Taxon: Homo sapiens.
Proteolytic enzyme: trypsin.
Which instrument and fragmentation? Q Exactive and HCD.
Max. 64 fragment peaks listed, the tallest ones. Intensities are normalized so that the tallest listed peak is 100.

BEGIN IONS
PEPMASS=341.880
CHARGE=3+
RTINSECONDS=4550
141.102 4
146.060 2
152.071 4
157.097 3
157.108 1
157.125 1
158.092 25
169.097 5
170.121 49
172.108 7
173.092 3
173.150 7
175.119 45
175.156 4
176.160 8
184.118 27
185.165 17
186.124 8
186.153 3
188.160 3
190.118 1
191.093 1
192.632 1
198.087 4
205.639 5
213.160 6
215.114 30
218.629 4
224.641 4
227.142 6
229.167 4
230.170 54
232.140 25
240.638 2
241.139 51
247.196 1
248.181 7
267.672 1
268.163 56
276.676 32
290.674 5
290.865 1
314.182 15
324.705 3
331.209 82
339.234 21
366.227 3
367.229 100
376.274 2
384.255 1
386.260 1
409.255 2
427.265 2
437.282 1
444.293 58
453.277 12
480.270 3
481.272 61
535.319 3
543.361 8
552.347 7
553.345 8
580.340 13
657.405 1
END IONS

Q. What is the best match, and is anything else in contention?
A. (tmt)-HNVIVGR
Probability correct: 99%

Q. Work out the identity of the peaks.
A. 175.12 -> y1 +R, 232.14 -> y2 +G, 331.21 -> y3 +V, 444.29 -> y4 +I, 543.36 -> y5 +V, 657.41 -> y6 +N, 367.23 -> b1 +(tmt)-H, 184.12 -> b1(2+), 481.27 -> b2 +N, 241.14 -> b2(2+), 580.34 -> b3 +V, 290.67 -> b3(2+), 157.11 -> y1-H2O, 158.09 -> y1-NH3, 215.11 -> y2-NH3, 314.18 -> y3-NH3, 427.27 -> y4-NH3, 339.23 -> a1, 453.28 -> a2, 552.35 -> a3, 157.10 -> internal VG, 185.17 -> internal VI-CO, 213.16 -> internal VI, 230.17 -> cleaved tag

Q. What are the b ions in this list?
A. b1, b2 and b3.

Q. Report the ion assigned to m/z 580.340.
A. The signal at m/z 580.340 is annotated b3: the first 3 residues (HNV), charge 1+.

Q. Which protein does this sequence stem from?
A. Structural maintenance of chromosomes protein 3 (SMC3, Q9UQE7), residues 27 to 33.

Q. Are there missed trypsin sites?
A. There are none.